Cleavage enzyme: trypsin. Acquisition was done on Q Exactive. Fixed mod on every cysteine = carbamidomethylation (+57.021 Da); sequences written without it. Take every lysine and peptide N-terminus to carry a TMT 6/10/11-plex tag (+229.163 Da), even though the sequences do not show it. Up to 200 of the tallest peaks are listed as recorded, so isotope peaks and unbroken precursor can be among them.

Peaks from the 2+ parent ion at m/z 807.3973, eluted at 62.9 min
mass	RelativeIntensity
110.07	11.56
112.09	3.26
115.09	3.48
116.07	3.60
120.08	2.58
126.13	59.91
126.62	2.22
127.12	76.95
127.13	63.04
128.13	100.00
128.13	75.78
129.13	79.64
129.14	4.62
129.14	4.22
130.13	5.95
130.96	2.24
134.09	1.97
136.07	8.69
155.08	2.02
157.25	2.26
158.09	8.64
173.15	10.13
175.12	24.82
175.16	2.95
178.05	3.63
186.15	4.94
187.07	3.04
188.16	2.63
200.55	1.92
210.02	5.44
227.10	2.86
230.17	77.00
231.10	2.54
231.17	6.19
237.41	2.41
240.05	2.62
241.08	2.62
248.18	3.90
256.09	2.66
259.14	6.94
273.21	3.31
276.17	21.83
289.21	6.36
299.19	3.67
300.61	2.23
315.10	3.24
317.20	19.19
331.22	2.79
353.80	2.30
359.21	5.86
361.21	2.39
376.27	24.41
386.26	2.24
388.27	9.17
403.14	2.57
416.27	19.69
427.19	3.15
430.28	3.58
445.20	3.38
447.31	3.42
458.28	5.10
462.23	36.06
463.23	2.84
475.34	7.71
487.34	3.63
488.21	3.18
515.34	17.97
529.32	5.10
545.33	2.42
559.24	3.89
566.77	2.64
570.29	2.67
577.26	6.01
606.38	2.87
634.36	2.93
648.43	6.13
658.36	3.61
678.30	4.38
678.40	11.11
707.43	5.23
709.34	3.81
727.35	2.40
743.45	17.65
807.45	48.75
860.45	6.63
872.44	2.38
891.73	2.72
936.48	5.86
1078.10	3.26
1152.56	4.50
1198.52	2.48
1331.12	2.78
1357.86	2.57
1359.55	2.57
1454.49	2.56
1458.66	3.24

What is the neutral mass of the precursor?
With 1.00728 as the proton mass, (m/z − 1.00728) × 2 = 1612.780 Da.

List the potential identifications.
SVVYQ[Deamidated]ETN[Deamidated]GETR, probability 0.95

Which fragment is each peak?
112.09 [imm(R-NH3)]; 126.13 [reporter]; 127.12 [reporter]; 127.13 [reporter]; 128.13 [reporter]; 128.13 [reporter]; 129.13 [reporter]; 129.14 [reporter]; 129.14 [reporter]; 130.13 [reporter]; 136.07 [imm(Y)]; 158.09 [y1-NH3+]; 175.12 [y1+]; 187.07 [internal GE]; 230.17 [tag ion]; 231.10 [internal ET]; 231.17 [tag ion isotope]; 259.14 [y2-NH3+]; 276.17 [y2+]; 289.21 [a1+]; 317.20 [b1+]; 388.27 [a2+]; 403.14 [internal ETN[Deamidated]G]; 416.27 [b2+]; 445.20 [y4-NH3+]; 462.23 [y4+]; 463.23 [y4+ isotope]; 487.34 [a3+]; 515.34 [b3+]; 559.24 [y5-H2O+]; 577.26 [y5+]; 678.30 [y6+]; 678.40 [b4+]; 936.48 [b6+]; 1152.56 [b8+]; 1198.52 [y10+]

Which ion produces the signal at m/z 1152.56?
m/z 1152.56 is b8+: the first 8 residues (SVVYQETN), charge 1+.

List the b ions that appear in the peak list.
b1, b2, b3, b4, b6 and b8.

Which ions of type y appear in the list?
y1, y2, y4, y5, y6 and y10.

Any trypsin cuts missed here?
Zero missed sites.